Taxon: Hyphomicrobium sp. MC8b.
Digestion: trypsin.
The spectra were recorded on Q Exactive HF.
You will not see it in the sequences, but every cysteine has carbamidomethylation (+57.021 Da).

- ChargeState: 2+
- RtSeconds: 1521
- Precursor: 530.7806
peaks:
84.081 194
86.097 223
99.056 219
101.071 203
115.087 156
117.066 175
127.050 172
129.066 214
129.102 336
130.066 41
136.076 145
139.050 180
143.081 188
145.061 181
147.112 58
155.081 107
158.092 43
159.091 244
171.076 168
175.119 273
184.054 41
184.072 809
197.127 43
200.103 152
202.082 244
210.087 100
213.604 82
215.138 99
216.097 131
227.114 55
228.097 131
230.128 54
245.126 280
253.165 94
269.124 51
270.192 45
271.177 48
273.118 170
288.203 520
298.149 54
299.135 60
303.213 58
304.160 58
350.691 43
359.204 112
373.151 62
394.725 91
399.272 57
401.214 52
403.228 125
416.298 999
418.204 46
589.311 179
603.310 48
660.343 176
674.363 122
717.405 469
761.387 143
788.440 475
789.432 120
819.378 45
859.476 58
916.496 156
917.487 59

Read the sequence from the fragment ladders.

For the precursor at m/z 530.7806 in charge state 2+, the neutral mass is 1059.547 Da.

Series: y; read from: C-terminus; start: water plus a proton (19.018):
y1 147.112: +128.094 = K
y2 303.213: +156.101 = R
y3 416.298: +113.085 = L/I
y5 717.405: +301.107 = a gap, perhaps D + W
y6 788.440: +71.035 = A
y7 859.476: +71.036 = A
y8 916.496: +57.020 = G
Beyond the last y ion, up to the whole peptide (MH+): 144.06 = a gap, perhaps G + S

Start at 1.007 (a proton) and follow the b series from the N-terminus:
b2 145.061: +144.054 = a gap, perhaps G + S
b3 202.082: +57.021 = G
b4 273.118: +71.036 = A

From these steps alone: [144.054]GAA[301.107]LRK. Mass does not tell L from I, so L stands for either.

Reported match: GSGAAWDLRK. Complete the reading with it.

GS weighs 144.053, for the gap of 144.054.
WD weighs 301.106, for the gap of 301.107.
Total: 1059.546 Da calculated, 1059.547 Da from the precursor.

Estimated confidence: 99%
Assigned peaks:
  416.298 y3
  184.072 b3-H2O
  788.440 y6
  717.405 y5
  129.102 y1-H2O
  245.126 a4
  159.091 Imm-W
  202.082 b3
  86.097 Imm-L/I
  129.066 internal GA
  101.071 internal GA-CO
  84.081 Imm-K-NH3
  143.081 internal AA
  145.061 b2
  117.066 a2
  127.050 b2-H2O
  273.118 b4
  916.496 y8
  115.087 internal AA-CO
  200.103 internal GAA
  216.097 internal SGA
  359.204 y5^2+
  394.725 y6^2+
  373.151 internal AWD
  859.476 y7
  147.112 y1
  303.213 y2
  399.272 y3-NH3
  270.192 internal LR
  350.691 y5-NH3^2+